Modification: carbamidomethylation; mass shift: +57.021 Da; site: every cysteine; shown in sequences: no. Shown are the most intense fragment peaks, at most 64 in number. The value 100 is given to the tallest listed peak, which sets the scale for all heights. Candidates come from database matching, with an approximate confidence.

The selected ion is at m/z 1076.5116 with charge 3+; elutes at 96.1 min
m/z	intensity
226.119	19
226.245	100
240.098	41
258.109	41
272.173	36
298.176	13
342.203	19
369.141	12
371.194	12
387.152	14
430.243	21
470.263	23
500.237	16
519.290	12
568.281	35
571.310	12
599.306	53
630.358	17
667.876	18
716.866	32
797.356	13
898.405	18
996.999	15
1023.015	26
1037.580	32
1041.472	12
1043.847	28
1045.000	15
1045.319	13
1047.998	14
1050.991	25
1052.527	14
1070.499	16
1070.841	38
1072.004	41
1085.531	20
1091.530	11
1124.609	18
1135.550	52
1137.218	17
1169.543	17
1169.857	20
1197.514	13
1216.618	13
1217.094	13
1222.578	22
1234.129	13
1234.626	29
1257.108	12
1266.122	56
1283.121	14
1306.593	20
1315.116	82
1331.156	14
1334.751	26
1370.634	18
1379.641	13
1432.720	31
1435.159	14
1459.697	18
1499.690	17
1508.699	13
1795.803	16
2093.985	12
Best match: VLEQEPEM(+15.99)LPCHASASPLSPQLS(+79.97)SLGTPR, probable, 90%
Mods: oxidation on M8 and phosphorylation on S23
Molecular formula: C134H220N37O49PS2
Mass error: +2.8 ppm
Cleavages seen: 11 of 28
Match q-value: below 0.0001
Observed mass: 3226.513 Da
Assignments: 1315.116 is y24^2, 1266.122 is y24-98^2, 599.306 is b5, 1135.550 is y10, 240.098 is internal EQ-18, 1072.004 is y20^2, 258.109 is internal EQ, 1070.841 is p-17^3, 272.173 is y2, 568.281 is y10^2, 1037.580 is y10-98, 716.866 is y13^2, 1432.720 is y13, 1043.847 is p-98^3, 1023.015 is y20-98^2, 1334.751 is y13-98, 470.263 is b4, 1222.578 is y11, 430.243 is y4, 1085.531 is b9, 1306.593 is y24-17^2, 226.119 is internal PQ, 342.203 is b3, 667.876 is y13-98^2, 1370.634 is y25-18^2, 898.405 is b16^2, 1124.609 is y11-98, 1499.690 is y27-17^2, 630.358 is y6, 1795.803 is b16, 500.237 is internal LEQE, 1070.499 is p-18^3, 1435.159 is y26-17^2, 387.152 is internal EQE, 1283.121 is y24-64^2, 298.176 is internal SPL, 797.356 is y7, 1379.641 is y25^2, 519.290 is y10-98^2, 369.141 is internal EQE-18, 571.310 is a5, 371.194 is internal LEQ

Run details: In terms of species, the sample is from Arabidopsis thaliana. Sample conditions: strain: Col-0; genotype: wild type; material: shoot; treatment: abscisic acid (ABA); dose: 50 µM; time: 90 min; extract: phosphopeptide enrichment (HAMMOC). Digestion: trypsin. Measured on Q Exactive (HCD).